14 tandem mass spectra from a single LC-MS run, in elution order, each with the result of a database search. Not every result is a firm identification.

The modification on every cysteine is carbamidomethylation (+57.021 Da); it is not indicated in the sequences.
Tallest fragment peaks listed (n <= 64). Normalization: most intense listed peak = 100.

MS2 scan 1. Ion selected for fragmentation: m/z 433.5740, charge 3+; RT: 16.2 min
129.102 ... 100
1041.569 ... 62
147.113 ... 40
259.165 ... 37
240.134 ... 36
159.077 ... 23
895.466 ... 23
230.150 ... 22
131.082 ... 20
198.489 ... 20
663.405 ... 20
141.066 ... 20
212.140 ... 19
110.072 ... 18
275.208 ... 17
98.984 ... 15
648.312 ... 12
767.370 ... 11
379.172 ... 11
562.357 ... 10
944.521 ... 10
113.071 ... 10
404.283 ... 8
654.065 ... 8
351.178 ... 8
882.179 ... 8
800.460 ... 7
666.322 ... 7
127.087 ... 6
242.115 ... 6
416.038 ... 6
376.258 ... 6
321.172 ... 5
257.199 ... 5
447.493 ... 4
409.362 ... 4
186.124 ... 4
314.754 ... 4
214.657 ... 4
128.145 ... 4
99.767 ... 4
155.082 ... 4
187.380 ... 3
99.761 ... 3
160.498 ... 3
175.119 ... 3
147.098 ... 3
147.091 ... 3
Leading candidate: GTVPGSHTSVTKK - 0.99
Formula: C55H95N17O19
Precursor mass error: +0.9 ppm
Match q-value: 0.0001
Peaks accounted for: 110.07 imm. H, 127.09 int. PG-CO, 129.10 y1-H2O, 131.08 a2, 141.07 b2-H2O, 147.11 y1, 155.08 int. PG, 159.08 b2, 230.15 a3, 240.13 b3-H2O, 242.12 int. PGS, 257.20 y2-H2O, 275.21 y2, 376.26 y3, 379.17 int. PGSH, 562.36 y5, 663.41 y6, 800.46 y7, 944.52 y9, 1041.57 y10

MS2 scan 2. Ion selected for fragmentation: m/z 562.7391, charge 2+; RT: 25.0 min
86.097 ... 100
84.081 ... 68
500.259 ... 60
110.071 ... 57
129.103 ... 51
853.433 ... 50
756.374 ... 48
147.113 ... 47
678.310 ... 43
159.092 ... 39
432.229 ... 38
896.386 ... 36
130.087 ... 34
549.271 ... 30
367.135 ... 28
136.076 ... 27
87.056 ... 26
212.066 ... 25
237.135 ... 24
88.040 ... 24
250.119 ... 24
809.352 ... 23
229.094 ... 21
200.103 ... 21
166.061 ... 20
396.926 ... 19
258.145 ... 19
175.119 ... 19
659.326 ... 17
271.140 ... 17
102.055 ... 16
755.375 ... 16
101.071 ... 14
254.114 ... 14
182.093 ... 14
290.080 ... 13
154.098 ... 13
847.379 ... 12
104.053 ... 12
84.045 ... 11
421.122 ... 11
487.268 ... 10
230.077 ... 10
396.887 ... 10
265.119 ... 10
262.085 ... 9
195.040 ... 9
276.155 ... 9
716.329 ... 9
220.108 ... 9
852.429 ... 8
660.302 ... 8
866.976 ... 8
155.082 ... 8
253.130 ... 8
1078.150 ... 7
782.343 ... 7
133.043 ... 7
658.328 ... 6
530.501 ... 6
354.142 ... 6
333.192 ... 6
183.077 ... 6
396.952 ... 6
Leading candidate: NNSMECIEK - 0.99
Formula: C43H73N13O18S2
Precursor mass error: -0.1 ppm
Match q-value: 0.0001
Source protein: phospholipase A2 (A0A5K4FAR8)
Position in protein: 245-253
Peaks accounted for: 84.05 imm. E-H2O, 84.08 imm. K-NH3, 86.10 imm. L/I, 87.06 a1, 102.06 imm. E, 104.05 imm. M, 129.10 y1-H2O, 130.09 y1-NH3, 133.04 imm. C(cam), 147.11 y1, 212.07 b2-NH3, 229.09 b2, 258.15 y2-H2O, 276.16 y2, 421.12 int. MEC, 549.27 y4, 660.30 y5-H2O, 678.31 y5, 809.35 y6, 896.39 y7
Another precursor seems to contribute: QAAPPPEPGMK (2+, m/z 561.79): 200.10 b2, 271.14 b3, 432.23 y4, 755.38 y7, 852.43 y8

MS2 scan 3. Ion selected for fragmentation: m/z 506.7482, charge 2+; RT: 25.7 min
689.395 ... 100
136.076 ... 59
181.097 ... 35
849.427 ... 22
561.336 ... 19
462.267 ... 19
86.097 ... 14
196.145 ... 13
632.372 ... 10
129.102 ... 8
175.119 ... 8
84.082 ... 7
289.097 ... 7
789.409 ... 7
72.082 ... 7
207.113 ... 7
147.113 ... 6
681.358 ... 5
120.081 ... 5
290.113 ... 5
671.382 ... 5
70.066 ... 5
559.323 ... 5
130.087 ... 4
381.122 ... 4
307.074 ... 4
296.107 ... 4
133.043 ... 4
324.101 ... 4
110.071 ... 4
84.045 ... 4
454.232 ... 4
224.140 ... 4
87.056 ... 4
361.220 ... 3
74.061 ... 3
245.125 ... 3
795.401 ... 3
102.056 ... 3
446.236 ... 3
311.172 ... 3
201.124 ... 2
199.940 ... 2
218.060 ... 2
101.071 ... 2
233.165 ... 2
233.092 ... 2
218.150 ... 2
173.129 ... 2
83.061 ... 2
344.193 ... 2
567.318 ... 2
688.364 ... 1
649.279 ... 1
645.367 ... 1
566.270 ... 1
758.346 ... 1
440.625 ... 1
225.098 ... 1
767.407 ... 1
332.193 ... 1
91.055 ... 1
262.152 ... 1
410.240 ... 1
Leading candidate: YCGAVTVSR - 0.99
Formula: C42H69N13O14S
Precursor mass error: +1.1 ppm
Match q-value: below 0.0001
Source protein: Ubiquitin carboxyl-terminal hydrolase 7 (A0A3Q0KIU5)
Position in protein: 1156-1164
Peaks accounted for: 72.08 imm. V, 74.06 imm. T, 133.04 imm. C(cam), 136.08 imm. Y, 173.13 int. VT-CO, 175.12 y1, 201.12 int. VT, 218.06 int. CG, 245.13 y2-NH3, 262.15 y2, 289.10 int. CGA, 296.11 a2, 324.10 b2, 344.19 y3-NH3, 361.22 y3, 381.12 b3, 462.27 y4, 561.34 y5, 632.37 y6, 671.38 y7-H2O, 689.40 y7, 849.43 y8

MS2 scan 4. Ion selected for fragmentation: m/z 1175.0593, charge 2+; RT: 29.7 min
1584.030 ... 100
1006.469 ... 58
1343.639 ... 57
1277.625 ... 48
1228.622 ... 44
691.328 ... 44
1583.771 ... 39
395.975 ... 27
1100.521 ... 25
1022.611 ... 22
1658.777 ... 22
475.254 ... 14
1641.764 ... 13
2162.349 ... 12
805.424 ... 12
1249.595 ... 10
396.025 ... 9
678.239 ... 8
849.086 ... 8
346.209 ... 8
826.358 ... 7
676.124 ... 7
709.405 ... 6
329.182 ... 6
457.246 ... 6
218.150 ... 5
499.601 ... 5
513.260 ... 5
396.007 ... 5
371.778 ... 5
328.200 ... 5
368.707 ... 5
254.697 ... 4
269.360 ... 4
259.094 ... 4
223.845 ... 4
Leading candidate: QVEEERETVKDSLDSEEQAK - 0.90
Formula: C95H157N27O42
Precursor mass error: +2.6 ppm
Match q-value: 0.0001
Peaks accounted for: 218.15 y2, 259.09 int. EE, 328.20 y3-H2O, 329.18 a3, 346.21 y3, 457.25 y4-H2O, 475.25 y4, 691.33 y6, 1006.47 y9, 1100.52 b9, 1228.62 b10, 1249.60 y11, 1343.64 b11, 1641.76 b14-NH3, 1658.78 b14

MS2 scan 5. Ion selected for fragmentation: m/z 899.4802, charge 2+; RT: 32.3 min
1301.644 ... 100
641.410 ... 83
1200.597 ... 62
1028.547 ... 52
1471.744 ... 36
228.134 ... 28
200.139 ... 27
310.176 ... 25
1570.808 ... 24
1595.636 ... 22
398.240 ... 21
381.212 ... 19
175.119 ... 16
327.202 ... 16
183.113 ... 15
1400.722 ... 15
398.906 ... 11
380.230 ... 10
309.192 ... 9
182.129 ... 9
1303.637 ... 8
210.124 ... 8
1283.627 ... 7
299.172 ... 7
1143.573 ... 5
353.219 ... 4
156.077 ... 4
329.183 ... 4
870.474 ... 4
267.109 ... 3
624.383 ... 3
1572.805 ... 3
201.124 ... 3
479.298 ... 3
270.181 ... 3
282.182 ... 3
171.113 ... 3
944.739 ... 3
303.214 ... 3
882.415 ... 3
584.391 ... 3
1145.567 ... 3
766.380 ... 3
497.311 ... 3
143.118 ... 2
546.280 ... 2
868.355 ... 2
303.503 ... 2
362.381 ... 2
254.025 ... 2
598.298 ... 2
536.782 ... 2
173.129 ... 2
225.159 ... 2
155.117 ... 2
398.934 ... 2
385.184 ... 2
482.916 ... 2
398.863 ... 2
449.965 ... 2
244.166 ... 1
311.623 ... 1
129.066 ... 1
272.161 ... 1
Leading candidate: QVVAVTGDGTNDGPALKR - 0.99
Formula: C75H128N24O27
Precursor mass error: +4.3 ppm
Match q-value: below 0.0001
Peaks accounted for: 143.12 int. VA-CO, 171.11 int. VA, 173.13 int. VT-CO, 175.12 y1, 183.11 int. VT-H2O, 200.14 a2, 201.12 int. VT, 210.12 b2-H2O, 228.13 b2, 270.18 int. VVA, 272.16 int. AVT, 282.18 int. PAL, 303.21 y2, 309.19 b3-H2O, 310.18 b3-NH3, 327.20 b3, 329.18 int. AVTG, 380.23 b4-H2O, 381.21 b4-NH3, 398.24 b4, 479.30 b5-H2O, 497.31 b5, 584.39 y5, 624.38 y6-NH3, 641.41 y6, 870.47 y8, 1028.55 y10, 1143.57 y11, 1200.60 y12, 1283.63 y13-H2O, 1301.64 y13, 1400.72 y14, 1471.74 y15, 1570.81 y16

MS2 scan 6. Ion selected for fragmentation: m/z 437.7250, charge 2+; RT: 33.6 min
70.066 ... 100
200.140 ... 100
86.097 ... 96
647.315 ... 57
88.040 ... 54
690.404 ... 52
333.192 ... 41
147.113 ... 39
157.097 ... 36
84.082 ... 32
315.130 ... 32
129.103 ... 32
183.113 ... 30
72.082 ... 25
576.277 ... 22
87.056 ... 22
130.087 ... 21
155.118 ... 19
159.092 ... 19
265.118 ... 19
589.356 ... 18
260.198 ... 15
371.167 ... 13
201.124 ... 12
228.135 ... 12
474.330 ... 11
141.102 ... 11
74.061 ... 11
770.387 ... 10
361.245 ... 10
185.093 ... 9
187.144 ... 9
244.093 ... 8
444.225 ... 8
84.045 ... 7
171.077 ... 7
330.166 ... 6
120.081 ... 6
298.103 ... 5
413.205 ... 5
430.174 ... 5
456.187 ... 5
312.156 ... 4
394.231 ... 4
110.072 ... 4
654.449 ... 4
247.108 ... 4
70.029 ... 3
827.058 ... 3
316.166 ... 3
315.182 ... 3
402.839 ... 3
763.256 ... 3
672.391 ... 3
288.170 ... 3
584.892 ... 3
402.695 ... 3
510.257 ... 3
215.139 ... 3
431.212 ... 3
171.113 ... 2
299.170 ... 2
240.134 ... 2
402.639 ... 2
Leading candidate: NLANEWK - 0.95
Formula: C39H59N11O12
Precursor mass error: +1.1 ppm
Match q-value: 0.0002
Source protein: small monomeric GTPase (G4VFV4)
Position in protein: 133-139
Peaks accounted for: 84.05 imm. E-H2O, 84.08 imm. K-NH3, 86.10 imm. L/I, 87.06 a1, 129.10 y1-H2O, 130.09 y1-NH3, 147.11 y1, 159.09 imm. W, 200.14 a2, 228.14 b2, 299.17 b3, 315.13 int. ANE, 315.18 y2-H2O, 316.17 y2-NH3, 333.19 y2, 430.17 int. NEW, 444.23 y3-H2O, 576.28 y4, 647.32 y5
Another precursor seems to contribute: SPTDLTLK (2+, m/z 437.75): 185.09 b2, 260.20 y2, 361.25 y3, 474.33 y4, 589.36 y5, 690.40 y6

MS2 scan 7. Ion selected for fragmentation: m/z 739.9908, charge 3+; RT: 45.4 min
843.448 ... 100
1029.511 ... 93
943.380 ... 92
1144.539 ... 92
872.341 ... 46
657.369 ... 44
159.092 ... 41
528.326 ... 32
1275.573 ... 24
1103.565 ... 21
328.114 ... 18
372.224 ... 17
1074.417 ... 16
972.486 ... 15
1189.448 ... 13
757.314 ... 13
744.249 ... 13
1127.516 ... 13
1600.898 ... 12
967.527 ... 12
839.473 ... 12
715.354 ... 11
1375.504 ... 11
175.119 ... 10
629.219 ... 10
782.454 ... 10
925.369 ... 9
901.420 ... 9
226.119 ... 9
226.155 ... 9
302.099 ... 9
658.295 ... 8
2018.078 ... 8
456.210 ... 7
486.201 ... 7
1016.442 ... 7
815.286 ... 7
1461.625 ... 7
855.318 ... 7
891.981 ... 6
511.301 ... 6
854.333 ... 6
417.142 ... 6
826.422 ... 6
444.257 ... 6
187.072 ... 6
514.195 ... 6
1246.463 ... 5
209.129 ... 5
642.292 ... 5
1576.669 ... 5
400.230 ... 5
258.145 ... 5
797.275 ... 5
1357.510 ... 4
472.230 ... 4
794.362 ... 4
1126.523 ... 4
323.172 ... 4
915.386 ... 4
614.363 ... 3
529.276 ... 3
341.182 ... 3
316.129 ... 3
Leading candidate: KPDDWDDAMDGEWERPQK - 0.99
Formula: C95H136N26O34S
Precursor mass error: +3.3 ppm
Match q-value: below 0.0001
Peaks accounted for: 159.09 imm. W, 187.07 int. DA, 209.13 b2-NH3, 226.12 int. PQ, 226.16 b2, 258.15 y2-NH3, 302.10 int. DDA, 316.13 int. EW, 323.17 b3-H2O, 328.11 int. PDD, 341.18 b3, 372.22 y3, 417.14 int. DDW, 456.21 b4, 472.23 int. WER, 511.30 y4-NH3, 514.20 int. PDDW, 528.33 y4, 629.22 int. PDDWD, 642.29 b5, 657.37 y5, 744.25 int. PDDWDD, 757.31 b6, 826.42 y6-NH3, 843.45 y6, 854.33 b7-H2O, 855.32 b7-NH3, 872.34 b7, 915.39 a8, 925.37 b8-H2O, 943.38 b8, 972.49 y7, 1029.51 y8, 1074.42 b9, 1126.52 y9-H2O, 1127.52 y9-NH3, 1144.54 y9, 1189.45 b10, 1246.46 b11, 1275.57 y10, 1357.51 b12-H2O, 1375.50 b12, 1576.67 y13

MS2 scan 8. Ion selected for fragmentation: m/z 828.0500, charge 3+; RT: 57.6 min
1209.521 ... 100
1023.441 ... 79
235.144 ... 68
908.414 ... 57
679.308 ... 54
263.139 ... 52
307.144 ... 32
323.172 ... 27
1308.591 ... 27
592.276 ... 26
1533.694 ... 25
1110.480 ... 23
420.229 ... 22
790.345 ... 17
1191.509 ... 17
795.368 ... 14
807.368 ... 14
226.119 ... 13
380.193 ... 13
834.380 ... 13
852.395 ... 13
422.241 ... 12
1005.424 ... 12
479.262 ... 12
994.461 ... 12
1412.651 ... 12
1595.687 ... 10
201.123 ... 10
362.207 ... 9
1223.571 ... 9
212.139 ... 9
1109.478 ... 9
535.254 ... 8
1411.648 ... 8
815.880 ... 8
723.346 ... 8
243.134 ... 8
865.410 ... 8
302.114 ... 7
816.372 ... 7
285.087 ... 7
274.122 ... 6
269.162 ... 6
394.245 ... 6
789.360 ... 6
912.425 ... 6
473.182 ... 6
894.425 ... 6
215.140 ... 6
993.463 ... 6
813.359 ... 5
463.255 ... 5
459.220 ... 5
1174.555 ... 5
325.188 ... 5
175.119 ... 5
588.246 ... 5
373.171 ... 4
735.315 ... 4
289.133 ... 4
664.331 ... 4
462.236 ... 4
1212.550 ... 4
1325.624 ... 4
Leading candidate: YVVTGSGMGPPQVWDTQSGDLCK - 0.99
Formula: C107H164N28O36S2
Precursor mass error: -0.9 ppm
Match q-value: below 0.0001
Peaks accounted for: 201.12 int. VT, 226.12 int. PQ, 235.14 a2, 263.14 b2, 274.12 int. LC, 289.13 y2-H2O, 302.11 int. WD, 307.14 y2, 323.17 int. PPQ, 325.19 int. PQV, 362.21 b3, 373.17 int. SGDL, 380.19 int. GPPQ, 420.23 y3, 422.24 int. PPQV, 463.26 b4, 535.25 y4, 592.28 y5, 664.33 b7, 679.31 y6, 723.35 int. PPQVWD, 789.36 y7-H2O, 790.35 y7-NH3, 795.37 b8, 807.37 y7, 815.88 y14^2, 834.38 b9-H2O, 852.40 b9, 908.41 y8, 1005.42 y9-H2O, 1023.44 y9, 1174.56 b12, 1191.51 y10-H2O, 1209.52 y10, 1308.59 y11, 1533.69 y13

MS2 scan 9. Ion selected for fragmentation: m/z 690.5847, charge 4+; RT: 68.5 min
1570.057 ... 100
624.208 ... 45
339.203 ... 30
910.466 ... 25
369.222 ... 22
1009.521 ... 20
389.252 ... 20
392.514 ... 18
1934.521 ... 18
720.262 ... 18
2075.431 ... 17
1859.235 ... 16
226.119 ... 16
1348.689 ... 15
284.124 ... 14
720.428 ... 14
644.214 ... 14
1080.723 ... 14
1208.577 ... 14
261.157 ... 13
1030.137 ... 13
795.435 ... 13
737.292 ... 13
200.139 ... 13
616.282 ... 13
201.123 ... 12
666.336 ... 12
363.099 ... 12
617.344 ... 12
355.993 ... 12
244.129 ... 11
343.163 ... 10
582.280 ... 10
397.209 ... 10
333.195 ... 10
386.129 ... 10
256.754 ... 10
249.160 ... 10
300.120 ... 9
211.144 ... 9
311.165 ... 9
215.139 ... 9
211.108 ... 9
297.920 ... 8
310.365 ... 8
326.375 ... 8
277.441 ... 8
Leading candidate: SDCNFIFPIQVDQWVDKYDKNK - 0.90
Formula: C125H183N31O38S
Precursor mass error: +1.3 ppm
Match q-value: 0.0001
Source protein: 16 kDa calcium-binding protein (A0A5K4F4R6)
Position in protein: 105-126
Peaks accounted for: 244.13 y2-NH3, 261.16 y2, 339.20 int. PIQ, 343.16 int. QVD, 363.10 b3, 389.25 y3, 624.21 b5, 720.26 b6-NH3, 737.29 b6, 795.44 y6, 910.47 y7, 1009.52 y8

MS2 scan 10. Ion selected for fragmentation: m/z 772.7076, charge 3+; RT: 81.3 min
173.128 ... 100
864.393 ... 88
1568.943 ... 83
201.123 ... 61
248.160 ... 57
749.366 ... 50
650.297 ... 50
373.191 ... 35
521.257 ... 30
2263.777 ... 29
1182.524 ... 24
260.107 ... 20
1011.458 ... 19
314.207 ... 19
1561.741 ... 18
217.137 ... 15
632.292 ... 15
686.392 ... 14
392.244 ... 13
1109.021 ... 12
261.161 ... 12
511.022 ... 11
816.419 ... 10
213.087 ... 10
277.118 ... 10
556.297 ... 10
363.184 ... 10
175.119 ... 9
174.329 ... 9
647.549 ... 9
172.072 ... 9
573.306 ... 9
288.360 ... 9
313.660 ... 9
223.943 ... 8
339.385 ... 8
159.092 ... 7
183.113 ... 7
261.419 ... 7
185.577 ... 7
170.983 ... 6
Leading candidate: TVLMQLFETAGNFDVEGTDTK - 0.99
Formula: C101H158N24O36S
Precursor mass error: +0.8 ppm
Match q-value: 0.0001
Source protein: Hydroxymethylglutaryl-CoA synthase (A0A5K4FCR8)
Position in protein: 105-125
Peaks accounted for: 172.07 int. GN, 173.13 a2, 183.11 b2-H2O, 201.12 b2, 248.16 y2, 260.11 int. MQ, 261.16 int. LF, 277.12 int. FE, 314.21 b3, 363.18 y3, 373.19 int. LMQ, 521.26 y5, 573.31 b5, 632.29 y6-H2O, 650.30 y6, 686.39 b6, 749.37 y7, 864.39 y8, 1011.46 y9, 1182.52 y11

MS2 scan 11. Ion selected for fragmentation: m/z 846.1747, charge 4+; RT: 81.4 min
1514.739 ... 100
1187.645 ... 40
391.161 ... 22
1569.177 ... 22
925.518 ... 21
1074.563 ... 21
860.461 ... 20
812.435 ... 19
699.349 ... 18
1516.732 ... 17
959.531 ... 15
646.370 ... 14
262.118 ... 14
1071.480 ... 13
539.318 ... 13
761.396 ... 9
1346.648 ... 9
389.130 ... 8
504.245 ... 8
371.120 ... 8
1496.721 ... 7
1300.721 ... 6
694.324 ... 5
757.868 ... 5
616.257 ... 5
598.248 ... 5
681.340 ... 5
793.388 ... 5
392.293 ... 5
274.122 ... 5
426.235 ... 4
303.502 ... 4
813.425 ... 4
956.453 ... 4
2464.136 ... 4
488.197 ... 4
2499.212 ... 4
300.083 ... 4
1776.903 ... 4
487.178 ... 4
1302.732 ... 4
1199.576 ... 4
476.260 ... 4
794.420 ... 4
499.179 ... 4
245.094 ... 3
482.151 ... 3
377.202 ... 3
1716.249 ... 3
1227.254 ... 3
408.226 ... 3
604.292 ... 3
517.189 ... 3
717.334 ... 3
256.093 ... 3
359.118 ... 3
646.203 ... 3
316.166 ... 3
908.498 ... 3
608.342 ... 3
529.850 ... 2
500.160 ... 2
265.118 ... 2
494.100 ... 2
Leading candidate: DIPVGTALCIIVQDDSAVPAFKDYVTESTEK - 0.90
Formula: C149H237N35O52S
Precursor mass error: -0.0 ppm
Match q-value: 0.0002
Peaks accounted for: 316.17 int. PAF, 359.12 int. QDD, 377.20 y3, 389.13 int. DDSA, 426.24 int. PVGTA, 539.32 int. PVGTAL, 694.32 y6, 757.87 y13^2, 793.39 y7, 956.45 y8, 1071.48 y9, 1199.58 y10, 1346.65 y11, 1496.72 y13-H2O, 1514.74 y13
Another precursor seems to contribute: FNEILDVVDGIMVAR (2+, m/z 845.95): 262.12 b2, 391.16 b3, 476.26 y4, 504.25 b4, 646.37 y6, 761.40 y7, 860.46 y8, 959.53 y9, 1074.56 y10, 1187.65 y11, 1300.72 y12

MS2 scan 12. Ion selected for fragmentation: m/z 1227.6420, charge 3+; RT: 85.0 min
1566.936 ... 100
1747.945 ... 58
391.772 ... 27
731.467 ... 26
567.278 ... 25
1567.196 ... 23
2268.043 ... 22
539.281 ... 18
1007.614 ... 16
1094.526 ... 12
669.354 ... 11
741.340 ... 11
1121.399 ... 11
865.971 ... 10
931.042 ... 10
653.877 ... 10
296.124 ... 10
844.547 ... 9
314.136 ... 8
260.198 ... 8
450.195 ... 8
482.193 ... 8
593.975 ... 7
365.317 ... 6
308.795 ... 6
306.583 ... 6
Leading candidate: LGADGLAALGQSNAQPTDGPVPDTAEQVYISSLALLK - 0.60
Peaks accounted for: 260.20 y2, 296.12 int. PTD-H2O, 314.14 int. PTD, 567.28 int. PTDGPV, 669.35 b8, 731.47 y7, 844.55 y8, 865.97 y16-NH3^2, 1007.61 y9, 1747.95 y16

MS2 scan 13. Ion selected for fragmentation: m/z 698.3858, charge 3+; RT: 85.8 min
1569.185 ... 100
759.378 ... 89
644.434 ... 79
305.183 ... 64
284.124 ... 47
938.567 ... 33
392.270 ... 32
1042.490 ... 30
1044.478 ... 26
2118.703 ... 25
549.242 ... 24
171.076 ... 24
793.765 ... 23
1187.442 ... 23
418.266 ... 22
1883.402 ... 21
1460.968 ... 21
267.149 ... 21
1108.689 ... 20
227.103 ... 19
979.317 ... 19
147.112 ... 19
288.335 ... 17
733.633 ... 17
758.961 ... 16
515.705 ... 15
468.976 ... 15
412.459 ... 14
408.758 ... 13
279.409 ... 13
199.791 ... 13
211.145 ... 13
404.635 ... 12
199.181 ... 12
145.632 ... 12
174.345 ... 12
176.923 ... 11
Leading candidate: APGGHEPLPEGIFFLLLTGK - 0.90
Formula: C100H153N23O26
Precursor mass error: -0.1 ppm
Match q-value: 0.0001
Source protein: Citrate synthase (A0A3Q0KVH9)
Position in protein: 109-128
Peaks accounted for: 147.11 y1, 284.12 int. PEG, 305.18 y3, 418.27 y4, 549.24 b6, 644.43 y6, 759.38 b8, 938.57 y8, 1042.49 b11, 1108.69 y10

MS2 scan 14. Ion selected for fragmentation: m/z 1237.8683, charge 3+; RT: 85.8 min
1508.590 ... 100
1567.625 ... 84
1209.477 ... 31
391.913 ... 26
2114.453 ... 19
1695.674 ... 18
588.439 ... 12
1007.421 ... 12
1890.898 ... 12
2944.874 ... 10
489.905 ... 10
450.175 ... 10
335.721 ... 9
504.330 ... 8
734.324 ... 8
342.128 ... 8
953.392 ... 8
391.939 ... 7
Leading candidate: DLEWASQTCTLGWEVAGIWPSDSDGTDVNACDR - 0.60
Peaks accounted for: 450.18 y3, 734.32 y6, 1007.42 y9, 1209.48 y11, 1508.59 y14

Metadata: Taxon: Schistosoma mansoni. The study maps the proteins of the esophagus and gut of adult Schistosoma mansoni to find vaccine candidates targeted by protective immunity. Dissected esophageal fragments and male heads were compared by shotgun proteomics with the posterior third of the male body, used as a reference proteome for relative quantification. Sample details: material: esophageal fragment; time: adult, 45 days after mouse infection. The peptides result from digestion with trypsin.